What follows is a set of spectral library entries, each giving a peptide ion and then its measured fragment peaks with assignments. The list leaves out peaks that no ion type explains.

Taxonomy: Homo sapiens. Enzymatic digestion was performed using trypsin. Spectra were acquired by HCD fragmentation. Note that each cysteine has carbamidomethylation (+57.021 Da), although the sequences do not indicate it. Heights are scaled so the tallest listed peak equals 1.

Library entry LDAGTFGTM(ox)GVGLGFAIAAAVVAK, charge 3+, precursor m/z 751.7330
120.081;0.55 "immonium F"
129.103;0.07 "y1-H2O"
131.082;0.05 "int. GT-CO"
143.118;0.07 "int. GL-CO"
147.113;0.08 "y1"
157.134;0.09 "int. AI-CO"
159.077;0.05 "int. GT"
171.113;0.07 "int. GL"
177.103;0.09 "int. FG-CO"
185.129;0.08 "int. AI"
191.119;0.03 "int. FA-CO"
205.098;0.11 "int. FG"
214.119;0.07 "int. GVG"
218.151;0.17 "y2"
219.114;0.05 "int. FA"
228.135;0.06 "int. GLG"
229.119;0.04 "b2"
242.151;0.05 "int. AAV"
276.136;0.14 "int. GFA"
304.134;0.05 "int. M(ox)GV"
313.189;0.16 "int. AAAV"
317.220;0.25 "y3"
327.204;0.05 "int. GVGL"
341.220;0.06 "int. AAVV"
363.133;0.05 "int. GTM(ox)G"
371.747;0.03 "y8++"
416.288;0.19 "y4"
487.326;0.22 "y5"
558.363;0.49 "y6"
629.401;1.00 "y7"
742.485;0.67 "y8"
813.522;0.55 "y9"
815.956;0.04 "y18-H2O++"
816.452;0.04 "y18-NH3++"
960.592;0.20 "y10"
1017.614;0.52 "y11"
1123.509;0.06 "b12"
1130.704;0.06 "y12"
1187.721;0.31 "y13"
1293.612;0.04 "b14"
1343.804;0.05 "y15"
Match confidence: fairly confident, 90%

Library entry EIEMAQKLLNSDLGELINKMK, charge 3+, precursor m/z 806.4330
101.071;0.07 "immonium Q"
102.055;0.12 "a1"
129.102;0.51 "y1-H2O"
130.086;0.09 "y1-NH3"
147.113;0.27 "y1"
215.138;0.76 "a2"
225.125;0.08 "b2-H2O"
243.133;0.13 "b2"
354.168;0.13 "b3-H2O"
356.230;0.07 "int. INK"
372.178;0.29 "b3"
520.293;0.15 "y4"
523.312;0.36 "y9++"
633.377;0.09 "y5"
725.723;0.16 "y19+++"
746.457;0.09 "y6"
800.431;1.00 "parent-H2O+++"
914.503;0.13 "y8-H2O"
922.518;0.17 "y16++"
925.487;0.11 "b8-H2O"
932.529;0.55 "y8"
958.032;0.41 "y17++"
1023.550;0.34 "y18++"
1045.589;0.16 "y9"
1079.554;0.12 "y19-NH3++"
1088.078;0.57 "y19++"
1247.651;0.12 "y11"
1372.682;0.14 "b12"
Match confidence: confident, 99%